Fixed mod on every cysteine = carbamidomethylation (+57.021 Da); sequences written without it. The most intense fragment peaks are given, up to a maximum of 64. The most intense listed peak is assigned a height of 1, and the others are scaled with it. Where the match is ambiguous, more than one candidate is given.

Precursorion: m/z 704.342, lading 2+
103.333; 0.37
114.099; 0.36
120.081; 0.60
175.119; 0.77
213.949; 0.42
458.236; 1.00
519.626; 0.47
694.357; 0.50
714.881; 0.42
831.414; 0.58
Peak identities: y1 = 175.119; y4 = 458.236; y6 = 694.357; y7 = 831.414; immonium F = 120.081
Interpretation: EAFTQHHVPADR, probability 0.90
Modifications: none; Molecular formula: C61H90N20O19; Calculated mass: 1406.6691 Da; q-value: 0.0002; Species: Leishmania tarentolae; Precursor neutral mass: 1406.669 Da

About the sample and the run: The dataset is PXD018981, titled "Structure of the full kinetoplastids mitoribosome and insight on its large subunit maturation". Organisms in this study: Leishmania tarentolae and Trypanosoma cruzi cruzi. Enzyme: trypsin. Instrument | Q Exactive.